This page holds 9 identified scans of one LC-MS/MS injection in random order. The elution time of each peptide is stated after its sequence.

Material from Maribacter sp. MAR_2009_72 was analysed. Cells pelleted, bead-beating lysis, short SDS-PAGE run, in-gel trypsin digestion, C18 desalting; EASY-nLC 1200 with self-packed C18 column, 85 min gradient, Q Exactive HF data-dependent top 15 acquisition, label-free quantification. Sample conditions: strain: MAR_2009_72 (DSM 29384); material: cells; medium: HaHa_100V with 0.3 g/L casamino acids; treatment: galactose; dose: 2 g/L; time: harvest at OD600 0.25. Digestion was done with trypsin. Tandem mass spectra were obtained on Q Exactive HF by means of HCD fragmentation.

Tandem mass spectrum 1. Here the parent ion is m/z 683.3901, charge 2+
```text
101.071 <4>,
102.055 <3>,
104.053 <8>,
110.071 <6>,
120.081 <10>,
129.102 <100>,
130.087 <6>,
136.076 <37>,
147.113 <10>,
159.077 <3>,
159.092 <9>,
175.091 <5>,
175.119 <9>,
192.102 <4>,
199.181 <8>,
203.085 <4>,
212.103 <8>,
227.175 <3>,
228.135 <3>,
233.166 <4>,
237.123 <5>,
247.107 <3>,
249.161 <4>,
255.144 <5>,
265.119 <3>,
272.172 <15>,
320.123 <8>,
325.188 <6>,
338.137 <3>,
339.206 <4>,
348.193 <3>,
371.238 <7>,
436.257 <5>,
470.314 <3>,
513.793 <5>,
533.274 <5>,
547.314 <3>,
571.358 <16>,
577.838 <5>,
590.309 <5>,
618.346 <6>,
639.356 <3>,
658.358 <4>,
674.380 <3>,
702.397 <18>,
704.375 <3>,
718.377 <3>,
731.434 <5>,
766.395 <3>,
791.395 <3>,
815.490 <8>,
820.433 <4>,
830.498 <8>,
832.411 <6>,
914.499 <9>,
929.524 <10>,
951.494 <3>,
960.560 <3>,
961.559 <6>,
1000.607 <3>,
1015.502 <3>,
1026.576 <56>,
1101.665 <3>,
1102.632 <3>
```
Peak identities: y1 = 147.11, y5 = 547.31, y6 = 618.35, y7 = 731.43, y8 = 830.50, y10 = 1000.61, y11 = 1101.67, b2 = 265.12, y1-H2O = 129.10, y1-NH3 = 130.09, b2-H2O = 247.11, a2 = 237.12, prec-H2O++ = 674.38, E immonium = 102.06, Y immonium = 136.08
Shortlist: {"YTTGIVLAGTEIK": "90%"}
Elution time: 50.0 minutes

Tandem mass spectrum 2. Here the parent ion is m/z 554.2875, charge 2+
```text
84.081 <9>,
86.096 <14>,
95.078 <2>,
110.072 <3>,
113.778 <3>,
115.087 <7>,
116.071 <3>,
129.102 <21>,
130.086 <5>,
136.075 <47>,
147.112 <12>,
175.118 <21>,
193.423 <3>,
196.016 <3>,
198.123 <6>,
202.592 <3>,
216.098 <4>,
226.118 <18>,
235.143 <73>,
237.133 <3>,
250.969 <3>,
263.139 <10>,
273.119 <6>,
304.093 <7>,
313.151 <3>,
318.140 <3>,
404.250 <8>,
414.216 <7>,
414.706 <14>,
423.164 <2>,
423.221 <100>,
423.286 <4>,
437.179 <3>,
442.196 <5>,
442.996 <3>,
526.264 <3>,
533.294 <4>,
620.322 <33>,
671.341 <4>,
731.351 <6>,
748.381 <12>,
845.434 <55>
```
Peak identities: y1 = 147.11, y4 = 404.25, y5 = 533.29, y6 = 620.32, y7 = 748.38, y8 = 845.43, y8++ = 423.22, b2 = 263.14, y1-H2O = 129.10, y1-NH3 = 130.09, y7-NH3 = 731.35, y8-H2O++ = 414.22, y8-NH3++ = 414.71, a2 = 235.14, internal PQ-CO = 198.12, internal QS = 216.10, internal PQ = 226.12, internal PQS = 313.15, internal PQSE = 442.20, K-NH3 immonium = 84.08, L/I immonium = 86.10, Y immonium = 136.08
Shortlist: {"YVPQSESGLK": "99%"}
Elution time: 23.4 minutes

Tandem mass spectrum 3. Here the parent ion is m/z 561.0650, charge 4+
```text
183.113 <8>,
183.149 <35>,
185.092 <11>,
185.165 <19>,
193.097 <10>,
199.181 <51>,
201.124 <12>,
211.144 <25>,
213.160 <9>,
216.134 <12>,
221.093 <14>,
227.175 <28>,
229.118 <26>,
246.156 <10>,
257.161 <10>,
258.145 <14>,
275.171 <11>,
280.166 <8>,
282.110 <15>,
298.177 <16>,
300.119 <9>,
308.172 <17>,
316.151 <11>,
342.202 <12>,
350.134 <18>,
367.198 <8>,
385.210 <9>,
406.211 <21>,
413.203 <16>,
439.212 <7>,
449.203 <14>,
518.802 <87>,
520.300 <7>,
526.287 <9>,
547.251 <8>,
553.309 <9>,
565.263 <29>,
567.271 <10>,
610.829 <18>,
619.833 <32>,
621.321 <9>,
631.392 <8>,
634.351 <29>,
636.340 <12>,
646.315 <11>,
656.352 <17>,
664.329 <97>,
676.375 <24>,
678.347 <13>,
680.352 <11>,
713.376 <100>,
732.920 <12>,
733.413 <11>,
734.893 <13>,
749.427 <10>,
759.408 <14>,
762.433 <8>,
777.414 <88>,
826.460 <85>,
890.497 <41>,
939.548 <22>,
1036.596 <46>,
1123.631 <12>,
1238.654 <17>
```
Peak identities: y2 = 275.17, y3 = 406.21, y5 = 656.35, y6 = 713.38, y7 = 826.46, y8 = 939.55, y9 = 1036.60, y9++ = 518.80, y10 = 1123.63, y11 = 1238.65, y11++ = 619.83, y12++ = 676.38, y13++ = 732.92, b2 = 216.13, b5 = 565.26, b6 = 664.33, b7 = 777.41, b8 = 890.50, y2-H2O = 257.16, y2-NH3 = 258.15, y10-H2O++ = 553.31, y11-H2O++ = 610.83, b5-H2O = 547.25, b6-H2O = 646.32, b7-H2O = 759.41, a6 = 636.34, internal PI-CO = 183.15, internal SP = 185.09, internal VL-CO = 185.17, internal GY-CO = 193.10, internal LL-CO = 199.18, internal EV-CO = 201.12, internal PI = 211.14, internal VL = 213.16, internal GY = 221.09, internal LL = 227.18, internal EV = 229.12, internal SPI-H2O = 280.17, internal DSP-H2O = 282.11, internal SPI = 298.18, internal DSP = 300.12, internal IGH = 308.17, internal LDS = 316.15, internal EVL = 342.20, internal GYE = 350.13, internal LDSP = 413.20, internal GHLM = 439.21, internal GYEV = 449.20, internal PIIGHL = 631.39
Shortlist: {"SKGYEVLLLDSPIIGHLMQK": "99%"}
Elution time: 72.1 minutes

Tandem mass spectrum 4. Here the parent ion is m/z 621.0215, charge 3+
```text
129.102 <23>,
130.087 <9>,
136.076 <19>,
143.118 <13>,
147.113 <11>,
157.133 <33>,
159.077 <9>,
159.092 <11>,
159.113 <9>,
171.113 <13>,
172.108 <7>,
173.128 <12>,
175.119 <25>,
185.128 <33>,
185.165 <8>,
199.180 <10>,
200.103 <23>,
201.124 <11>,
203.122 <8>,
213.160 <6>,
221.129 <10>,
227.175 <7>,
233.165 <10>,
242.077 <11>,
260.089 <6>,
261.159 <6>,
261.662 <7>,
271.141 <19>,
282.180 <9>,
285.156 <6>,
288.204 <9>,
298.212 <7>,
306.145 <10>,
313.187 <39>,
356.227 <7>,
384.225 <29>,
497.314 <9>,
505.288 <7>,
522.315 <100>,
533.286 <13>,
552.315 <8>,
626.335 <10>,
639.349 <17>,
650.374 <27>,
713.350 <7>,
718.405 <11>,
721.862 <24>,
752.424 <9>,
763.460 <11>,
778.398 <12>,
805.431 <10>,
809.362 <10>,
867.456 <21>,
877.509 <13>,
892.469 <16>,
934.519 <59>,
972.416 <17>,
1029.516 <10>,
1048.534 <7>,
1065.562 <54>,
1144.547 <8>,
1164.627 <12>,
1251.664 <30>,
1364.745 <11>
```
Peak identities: y1 = 175.12, y2 = 288.20, y4 = 522.32, y4++ = 261.66, y5 = 650.37, y6 = 763.46, y7 = 877.51, y8 = 934.52, y9 = 1065.56, y9++ = 533.29, y10 = 1164.63, y11 = 1251.66, y11++ = 626.34, y12 = 1364.75, b2 = 185.13, b3 = 313.19, b4 = 384.23, b5 = 497.31, y4-NH3 = 505.29, y9-NH3 = 1048.53, a2 = 157.13, a4 = 356.23, internal AQ-CO = 172.11, internal IS-CO = 173.13, internal II-CO = 199.18, internal AQ = 200.10, internal IS = 201.12, internal II = 227.18, internal AQA = 271.14, internal GNL = 285.16, internal AII = 298.21
Shortlist: {"IAQAIISVMGNLQPHLR": "99%"}
Likely co-fragmented peptide: TGFIGLQDHSSPIWFR (3+, m/z 620.99): b2 = 159.08, b3 = 306.15, y5 = 718.41, y6 = 805.43, y7 = 892.47
Elution time: 64.3 minutes

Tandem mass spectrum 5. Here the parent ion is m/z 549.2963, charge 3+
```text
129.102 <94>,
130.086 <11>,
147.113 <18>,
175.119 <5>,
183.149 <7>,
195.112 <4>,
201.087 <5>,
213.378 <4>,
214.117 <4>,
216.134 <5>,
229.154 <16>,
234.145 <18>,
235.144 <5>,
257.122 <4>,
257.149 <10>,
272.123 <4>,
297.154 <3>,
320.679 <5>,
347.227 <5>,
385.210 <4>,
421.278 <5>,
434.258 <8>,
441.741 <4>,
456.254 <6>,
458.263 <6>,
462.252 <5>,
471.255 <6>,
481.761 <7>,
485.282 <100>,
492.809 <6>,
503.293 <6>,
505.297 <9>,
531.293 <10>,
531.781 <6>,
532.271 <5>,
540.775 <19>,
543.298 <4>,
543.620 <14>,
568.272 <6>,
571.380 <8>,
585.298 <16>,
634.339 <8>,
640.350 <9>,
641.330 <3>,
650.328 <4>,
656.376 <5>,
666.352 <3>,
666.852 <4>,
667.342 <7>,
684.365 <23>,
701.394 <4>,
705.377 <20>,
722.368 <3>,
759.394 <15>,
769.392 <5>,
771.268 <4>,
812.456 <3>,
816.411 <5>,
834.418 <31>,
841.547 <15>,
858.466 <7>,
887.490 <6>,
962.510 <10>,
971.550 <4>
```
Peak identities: y1 = 147.11, y2 = 234.15, y3 = 347.23, y4 = 434.26, y5 = 505.30, y6 = 634.34, y7 = 705.38, y8 = 834.42, y9 = 962.51, y9++ = 481.76, y10++ = 531.29, y13++ = 666.85, y15++ = 759.39, b5 = 456.25, b6 = 585.30, b7 = 684.37, b8 = 812.46, b9++ = 471.26, b13++ = 650.33, y1-H2O = 129.10, y1-NH3 = 130.09, y2-H2O = 216.13, y8-H2O = 816.41, y14-NH3++ = 722.37, b3-NH3 = 297.15, b6-NH3 = 568.27, b7-H2O = 666.35, b7-NH3 = 667.34, b9-H2O++ = 462.25, b13-H2O++ = 641.33, prec-NH3+++ = 543.62, internal AE = 201.09, internal GQA = 257.12, internal AAE = 272.12
Shortlist: {"KGQAAEVKEAEASLSK": "99%"}
Elution time: 24.3 minutes

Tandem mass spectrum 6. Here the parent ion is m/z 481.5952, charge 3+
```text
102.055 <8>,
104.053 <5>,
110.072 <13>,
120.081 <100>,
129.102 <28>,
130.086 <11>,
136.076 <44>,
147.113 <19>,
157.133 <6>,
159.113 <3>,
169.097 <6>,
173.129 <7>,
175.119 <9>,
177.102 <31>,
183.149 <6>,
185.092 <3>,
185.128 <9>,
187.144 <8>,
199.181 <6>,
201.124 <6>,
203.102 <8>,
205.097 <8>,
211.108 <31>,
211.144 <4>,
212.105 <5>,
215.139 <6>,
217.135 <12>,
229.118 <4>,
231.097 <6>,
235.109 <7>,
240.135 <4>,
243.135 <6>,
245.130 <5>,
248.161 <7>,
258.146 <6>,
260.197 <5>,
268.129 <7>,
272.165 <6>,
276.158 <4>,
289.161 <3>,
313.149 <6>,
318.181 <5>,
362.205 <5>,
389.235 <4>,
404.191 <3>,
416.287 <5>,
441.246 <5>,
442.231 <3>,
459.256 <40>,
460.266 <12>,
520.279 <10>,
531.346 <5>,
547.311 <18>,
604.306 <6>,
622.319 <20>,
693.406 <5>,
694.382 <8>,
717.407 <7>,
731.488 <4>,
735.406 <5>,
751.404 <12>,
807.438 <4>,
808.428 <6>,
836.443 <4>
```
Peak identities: y1 = 147.11, y2 = 248.16, y3 = 362.21, y4 = 459.26, y5 = 622.32, y6 = 735.41, y7 = 836.44, b2 = 205.10, b3 = 318.18, y1-H2O = 129.10, y1-NH3 = 130.09, y4-H2O = 441.25, y4-NH3 = 442.23, y5-H2O = 604.31, a2 = 177.10, internal IA-CO = 157.13, internal IA = 185.13, internal TI-CO = 187.14, internal TI = 215.14, internal PNT = 313.15, F immonium = 120.08, Y immonium = 136.08
Shortlist: {"GFIAAFTIYPNTK": "99%"}
Elution time: 64.5 minutes

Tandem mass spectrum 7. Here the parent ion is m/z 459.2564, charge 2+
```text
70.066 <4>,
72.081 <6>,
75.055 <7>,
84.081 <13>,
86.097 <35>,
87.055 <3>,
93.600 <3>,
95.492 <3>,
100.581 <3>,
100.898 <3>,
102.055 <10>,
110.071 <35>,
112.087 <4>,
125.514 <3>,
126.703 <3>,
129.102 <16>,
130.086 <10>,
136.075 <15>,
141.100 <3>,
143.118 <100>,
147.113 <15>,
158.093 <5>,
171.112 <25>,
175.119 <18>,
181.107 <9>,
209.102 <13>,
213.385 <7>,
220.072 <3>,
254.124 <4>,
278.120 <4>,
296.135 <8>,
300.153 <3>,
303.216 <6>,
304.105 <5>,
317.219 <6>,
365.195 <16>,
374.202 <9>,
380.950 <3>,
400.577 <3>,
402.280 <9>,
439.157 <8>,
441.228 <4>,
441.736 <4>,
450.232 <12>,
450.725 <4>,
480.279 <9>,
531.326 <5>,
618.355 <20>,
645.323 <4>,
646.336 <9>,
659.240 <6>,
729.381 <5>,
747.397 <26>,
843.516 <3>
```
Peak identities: y1 = 175.12, y2 = 303.22, y3 = 402.28, y4 = 531.33, y5 = 618.36, y6 = 747.40, y6++ = 374.20, b2 = 171.11, b3 = 300.15, y1-NH3 = 158.09, y6-H2O = 729.38, y6-H2O++ = 365.20, a2 = 143.12, V immonium = 72.08, K-NH3 immonium = 84.08, L/I immonium = 86.10, E immonium = 102.06, R-NH3 immonium = 112.09
Shortlist: {"GIESEVKR": "99%"}
Likely co-fragmented peptide: HADDYGIK (2+, m/z 459.72): y1 = 147.11, b2 = 209.10, y3 = 317.22, b4 = 439.16, y4 = 480.28, b6 = 659.24
Elution time: 17.9 minutes

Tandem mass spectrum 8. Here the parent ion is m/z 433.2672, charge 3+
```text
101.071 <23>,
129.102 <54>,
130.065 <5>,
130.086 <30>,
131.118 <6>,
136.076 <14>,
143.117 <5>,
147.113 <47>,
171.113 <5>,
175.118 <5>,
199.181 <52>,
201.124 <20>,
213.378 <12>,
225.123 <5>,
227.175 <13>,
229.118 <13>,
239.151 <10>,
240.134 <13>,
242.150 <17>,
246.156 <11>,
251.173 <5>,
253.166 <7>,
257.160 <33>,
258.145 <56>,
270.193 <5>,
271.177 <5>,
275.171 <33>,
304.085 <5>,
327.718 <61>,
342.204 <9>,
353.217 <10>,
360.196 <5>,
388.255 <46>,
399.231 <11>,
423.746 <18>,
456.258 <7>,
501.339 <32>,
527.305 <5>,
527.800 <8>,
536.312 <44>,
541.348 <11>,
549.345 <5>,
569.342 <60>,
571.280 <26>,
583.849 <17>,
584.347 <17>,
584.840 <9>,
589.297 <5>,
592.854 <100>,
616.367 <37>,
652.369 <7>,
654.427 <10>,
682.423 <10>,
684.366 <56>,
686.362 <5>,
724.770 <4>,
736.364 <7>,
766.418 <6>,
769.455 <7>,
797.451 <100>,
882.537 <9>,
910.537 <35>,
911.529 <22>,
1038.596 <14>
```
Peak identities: y1 = 147.11, y2 = 275.17, y3 = 388.26, y4 = 501.34, y4++ = 251.17, y5 = 616.37, y9++ = 536.31, y10++ = 592.85, b2 = 227.18, b5 = 569.34, b6 = 682.42, b7 = 797.45, b7++ = 399.23, b8 = 910.54, y1-H2O = 129.10, y1-NH3 = 130.09, y2-H2O = 257.16, y2-NH3 = 258.15, y9-H2O++ = 527.31, y9-NH3++ = 527.80, y10-H2O++ = 583.85, a2 = 199.18, a5 = 541.35, a6 = 654.43, a7 = 769.46, a8 = 882.54, internal GL-CO = 143.12, internal GL = 171.11, internal LD-CO = 201.12, internal LD = 229.12, internal LQ = 242.15, internal IR = 270.19, internal LDL = 342.20, internal IREG = 456.26, Q immonium = 101.07, y10-H2O++ iso1 = 584.35
Shortlist: {"IIREGLDLLQK": "99%"}
Elution time: 47.5 minutes

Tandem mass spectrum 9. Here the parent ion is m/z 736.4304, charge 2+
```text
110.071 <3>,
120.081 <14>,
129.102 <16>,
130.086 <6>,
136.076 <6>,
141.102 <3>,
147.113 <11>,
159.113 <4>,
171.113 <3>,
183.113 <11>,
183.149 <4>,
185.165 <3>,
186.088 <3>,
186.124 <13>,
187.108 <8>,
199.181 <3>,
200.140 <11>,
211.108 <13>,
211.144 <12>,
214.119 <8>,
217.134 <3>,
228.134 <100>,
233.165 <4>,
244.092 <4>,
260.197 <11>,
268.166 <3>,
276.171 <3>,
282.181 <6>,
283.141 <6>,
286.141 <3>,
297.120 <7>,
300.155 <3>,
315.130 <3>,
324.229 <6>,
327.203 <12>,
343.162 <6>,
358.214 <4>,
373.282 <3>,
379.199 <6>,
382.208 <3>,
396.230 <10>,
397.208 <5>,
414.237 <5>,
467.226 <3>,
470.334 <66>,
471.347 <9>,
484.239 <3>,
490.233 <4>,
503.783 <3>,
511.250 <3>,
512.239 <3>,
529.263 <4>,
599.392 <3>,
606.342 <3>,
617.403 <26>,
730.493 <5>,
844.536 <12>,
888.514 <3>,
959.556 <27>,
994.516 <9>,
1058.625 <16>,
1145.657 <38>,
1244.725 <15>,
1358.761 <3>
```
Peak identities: y1 = 147.11, y2 = 260.20, y3 = 373.28, y4 = 470.33, y5 = 617.40, y6 = 730.49, y7 = 844.54, y8 = 959.56, y9 = 1058.63, y10 = 1145.66, y11 = 1244.73, y12 = 1358.76, b2 = 228.13, b3 = 327.20, b4 = 414.24, y1-H2O = 129.10, y1-NH3 = 130.09, b2-NH3 = 211.11, b4-NH3 = 397.21, a2 = 200.14, internal VS-CO = 159.11, internal PL-CO = 183.15, internal NV-CO = 186.12, internal VS = 187.11, internal PL = 211.14, internal NV = 214.12, internal PLI = 324.23, internal DNI = 343.16, internal IFP = 358.21, internal DNIF = 490.23, F immonium = 120.08
Shortlist: {"INVSVDNIFPLIK": "99%"}
Elution time: 74.9 minutes